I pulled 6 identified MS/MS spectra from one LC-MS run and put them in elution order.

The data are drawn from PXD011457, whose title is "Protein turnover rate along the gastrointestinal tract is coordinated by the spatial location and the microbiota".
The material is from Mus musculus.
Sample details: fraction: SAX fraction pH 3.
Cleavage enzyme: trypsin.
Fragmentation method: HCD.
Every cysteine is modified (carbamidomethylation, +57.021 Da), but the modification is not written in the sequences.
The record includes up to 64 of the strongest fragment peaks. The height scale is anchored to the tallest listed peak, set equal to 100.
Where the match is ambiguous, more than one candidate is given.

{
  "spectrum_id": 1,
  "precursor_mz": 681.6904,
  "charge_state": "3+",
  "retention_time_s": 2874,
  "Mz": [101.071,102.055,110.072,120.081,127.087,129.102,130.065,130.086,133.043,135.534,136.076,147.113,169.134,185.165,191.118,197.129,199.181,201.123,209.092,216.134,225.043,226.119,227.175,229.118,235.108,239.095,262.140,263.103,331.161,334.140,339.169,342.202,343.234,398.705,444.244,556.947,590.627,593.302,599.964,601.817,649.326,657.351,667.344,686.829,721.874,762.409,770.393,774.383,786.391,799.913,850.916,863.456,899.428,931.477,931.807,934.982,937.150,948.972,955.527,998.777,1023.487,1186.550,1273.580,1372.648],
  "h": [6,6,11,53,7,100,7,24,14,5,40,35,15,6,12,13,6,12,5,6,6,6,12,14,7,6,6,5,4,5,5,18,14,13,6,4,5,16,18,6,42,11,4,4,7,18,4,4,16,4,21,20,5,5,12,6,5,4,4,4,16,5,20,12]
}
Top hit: SKDIILVSYCTLGSSRDK selected as M+1 [firm]
Ion assignments:
  129.102 y1-H2O
  130.086 y1-NH3
  133.043 C(cam) immonium
  136.076 Y immonium
  147.113 y1
  216.134 b2
  262.140 y2
  331.161 b3
  342.202 internal DII
  444.244 b4
  649.326 y6
  686.829 y12 2+
  762.409 y7
  799.913 y14 2+
  863.456 y8
  1023.487 y9
  1186.550 y10
  1273.580 y11
  1372.648 y12

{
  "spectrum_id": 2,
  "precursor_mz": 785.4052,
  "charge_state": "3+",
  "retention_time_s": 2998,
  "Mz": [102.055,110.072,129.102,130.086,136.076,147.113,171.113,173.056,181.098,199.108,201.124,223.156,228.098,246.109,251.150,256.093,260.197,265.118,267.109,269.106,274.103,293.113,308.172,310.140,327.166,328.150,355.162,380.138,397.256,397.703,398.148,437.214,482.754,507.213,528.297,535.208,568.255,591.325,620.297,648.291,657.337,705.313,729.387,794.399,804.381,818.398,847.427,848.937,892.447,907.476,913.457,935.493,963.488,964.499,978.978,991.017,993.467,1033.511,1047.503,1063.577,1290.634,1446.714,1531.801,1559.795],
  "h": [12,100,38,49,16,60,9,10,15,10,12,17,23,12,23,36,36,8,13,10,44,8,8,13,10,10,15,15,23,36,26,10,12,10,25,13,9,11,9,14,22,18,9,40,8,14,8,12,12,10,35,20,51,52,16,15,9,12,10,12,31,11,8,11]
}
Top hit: DGTVTVRYAPTEVGLHEMHIK selected as M+1 [firm]
Ion assignments:
  102.055 E immonium
  110.072 H immonium
  129.102 y1-H2O
  130.086 y1-NH3
  136.076 Y immonium
  147.113 y1
  171.113 internal GL
  173.056 b2
  181.098 internal PT-H2O
  199.108 internal PT
  201.124 internal TV
  223.156 internal LH-CO
  246.109 a3
  251.150 internal LH
  256.093 b3-H2O
  260.197 y2
  267.109 internal HE
  269.106 internal MH
  274.103 b3
  308.172 internal GLH
  310.140 internal PTE-H2O
  328.150 internal PTE
  355.162 b4-H2O
  380.138 internal HEM-H2O
  397.256 y3
  397.703 y6 2+
  398.148 internal HEM
  437.214 internal GLHE
  482.754 y8 2+
  528.297 y4
  535.208 internal HEMH
  657.337 y5
  729.387 b7
  794.399 y6
  848.937 b16 2+
  892.447 b8
  907.476 y7
  913.457 b17 2+
  935.493 a9
  963.488 b9
  964.499 y8
  978.978 b18 2+
  991.017 y17 2+
  1047.503 b19 2+
  1063.577 y9
  1290.634 b12
  1446.714 b14
  1559.795 b15

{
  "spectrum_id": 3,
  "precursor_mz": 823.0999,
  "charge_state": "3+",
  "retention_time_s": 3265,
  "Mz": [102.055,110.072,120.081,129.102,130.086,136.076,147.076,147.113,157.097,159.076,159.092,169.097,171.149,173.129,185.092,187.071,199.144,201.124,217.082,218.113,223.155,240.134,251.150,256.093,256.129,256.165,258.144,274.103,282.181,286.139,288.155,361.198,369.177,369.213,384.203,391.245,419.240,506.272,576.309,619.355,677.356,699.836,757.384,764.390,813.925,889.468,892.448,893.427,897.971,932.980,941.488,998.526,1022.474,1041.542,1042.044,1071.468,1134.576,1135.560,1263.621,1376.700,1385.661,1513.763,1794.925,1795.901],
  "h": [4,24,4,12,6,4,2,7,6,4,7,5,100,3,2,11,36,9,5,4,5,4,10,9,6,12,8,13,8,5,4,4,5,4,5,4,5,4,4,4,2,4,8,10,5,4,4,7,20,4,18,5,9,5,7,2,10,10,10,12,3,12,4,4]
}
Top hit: VVGESLSPALHLQLEESTGSREK selected as M+1 [firm]
Ion assignments:
  102.055 E immonium
  110.072 H immonium
  129.102 y1-H2O
  130.086 y1-NH3
  147.113 y1
  157.097 internal VG
  159.076 internal TG
  169.097 internal PA
  171.149 a2
  173.129 internal SL-CO
  185.092 internal SP
  187.071 internal GE
  199.144 b2
  201.124 internal SL
  217.082 internal ES
  223.155 internal LH-CO
  251.150 internal LH
  256.093 internal GES-H2O
  256.129 internal SPA
  256.165 b3
  258.144 y2-H2O
  274.103 internal GES
  282.181 internal PAL
  286.139 internal VGE
  288.155 internal SLS
  369.213 internal LSPA
  419.240 internal PALH
  576.309 y5
  677.356 y6
  757.384 y13 2+
  764.390 y7
  813.925 y14 2+
  893.427 y8
  897.971 y16 2+
  932.980 y17-NH3 2+
  941.488 y17 2+
  1022.474 y9
  1041.542 y19 2+
  1042.044 y19 2+ 13C
  1134.576 y21 2+
  1135.560 y10
  1263.621 y11
  1376.700 y12
  1513.763 y13
  1794.925 y16

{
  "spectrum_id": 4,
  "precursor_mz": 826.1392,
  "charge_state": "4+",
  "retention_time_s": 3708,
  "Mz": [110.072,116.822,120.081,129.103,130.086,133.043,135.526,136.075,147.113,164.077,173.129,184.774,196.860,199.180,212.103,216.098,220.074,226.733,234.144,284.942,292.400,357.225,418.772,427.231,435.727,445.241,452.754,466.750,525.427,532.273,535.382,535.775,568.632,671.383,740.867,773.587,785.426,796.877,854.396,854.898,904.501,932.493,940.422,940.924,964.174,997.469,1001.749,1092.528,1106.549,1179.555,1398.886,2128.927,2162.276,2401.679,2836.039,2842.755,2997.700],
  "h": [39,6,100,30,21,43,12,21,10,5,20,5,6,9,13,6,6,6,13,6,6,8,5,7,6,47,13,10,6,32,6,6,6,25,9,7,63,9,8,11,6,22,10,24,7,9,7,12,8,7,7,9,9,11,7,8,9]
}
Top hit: SLRSLNNFCSQIGDDRPISYCHFSPNSK selected as M+2 [good]
Ion assignments:
  110.072 H immonium
  120.081 F immonium
  129.103 y1-H2O
  130.086 y1-NH3
  133.043 C(cam) immonium
  136.075 Y immonium
  147.113 y1
  173.129 a2
  212.103 internal PN
  216.098 internal SQ
  234.144 y2
  357.225 b3
  427.231 b4-NH3
  445.241 y4
  466.750 b8 2+
  532.273 y5
  671.383 b6
  785.426 b7
  796.877 b14 2+
  854.396 b15 2+
  854.898 b15 2+ 13C
  904.501 a8
  932.493 b8
  940.422 y16 2+
  940.924 y16 2+ 13C
  1092.528 b9
  1179.555 b10

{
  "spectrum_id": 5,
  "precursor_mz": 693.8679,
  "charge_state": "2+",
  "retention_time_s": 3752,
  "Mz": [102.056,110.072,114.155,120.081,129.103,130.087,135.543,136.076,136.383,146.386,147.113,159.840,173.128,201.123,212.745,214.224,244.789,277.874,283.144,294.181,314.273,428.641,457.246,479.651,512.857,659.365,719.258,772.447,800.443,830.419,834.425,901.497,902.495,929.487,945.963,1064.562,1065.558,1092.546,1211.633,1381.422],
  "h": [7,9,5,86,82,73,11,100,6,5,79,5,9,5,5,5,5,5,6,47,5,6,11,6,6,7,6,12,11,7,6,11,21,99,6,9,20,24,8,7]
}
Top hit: VTCRGLLEYFK selected as M+1 [firm]
Ion assignments:
  102.056 E immonium
  120.081 F immonium
  129.103 y1-H2O
  130.087 y1-NH3
  136.076 Y immonium
  147.113 y1
  173.128 a2
  201.123 b2
  294.181 y2
  457.246 y3
  772.447 a7
  800.443 b7
  901.497 a8
  902.495 a8 13C
  929.487 b8
  1064.562 a9
  1065.558 a9 13C
  1092.546 b9

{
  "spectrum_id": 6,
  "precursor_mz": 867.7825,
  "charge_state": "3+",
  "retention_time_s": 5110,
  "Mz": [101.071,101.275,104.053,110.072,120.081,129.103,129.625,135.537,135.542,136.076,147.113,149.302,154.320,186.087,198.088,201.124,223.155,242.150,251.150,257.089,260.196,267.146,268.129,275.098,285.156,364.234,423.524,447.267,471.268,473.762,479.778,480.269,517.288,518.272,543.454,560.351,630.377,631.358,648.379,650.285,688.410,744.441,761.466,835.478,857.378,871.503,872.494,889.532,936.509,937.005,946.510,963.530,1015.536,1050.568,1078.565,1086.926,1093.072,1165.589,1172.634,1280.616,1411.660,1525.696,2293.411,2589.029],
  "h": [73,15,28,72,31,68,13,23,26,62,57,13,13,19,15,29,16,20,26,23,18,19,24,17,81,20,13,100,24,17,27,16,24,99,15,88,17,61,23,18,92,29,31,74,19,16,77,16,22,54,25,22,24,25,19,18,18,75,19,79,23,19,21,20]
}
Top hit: QGVLHLLQSVNMDSDQFQLGRSK selected as M+1 [firm]
Ion assignments:
  101.071 a1
  104.053 M immonium
  110.072 H immonium
  120.081 F immonium
  129.103 y1-H2O
  147.113 y1
  186.087 b2
  223.155 internal LH-CO
  242.150 internal LQ
  251.150 internal LH
  267.146 b3-H2O
  268.129 b3-NH3
  285.156 b3
  364.234 internal LHL
  447.267 y4
  473.762 y8-NH3 2+
  479.778 b9-H2O 2+
  480.269 b9-NH3 2+
  517.288 b5-H2O
  518.272 b5-NH3
  560.351 y5
  630.377 b6-H2O
  631.358 b6-NH3
  648.379 b6
  688.410 y6
  744.441 b7-NH3
  761.466 b7
  835.478 y7
  872.494 b8-NH3
  889.532 b8
  946.510 y8-NH3
  963.530 y8
  1078.565 y9
  1165.589 y10
  1172.634 b11-NH3
  1280.616 y11
  1411.660 y12
  1525.696 y13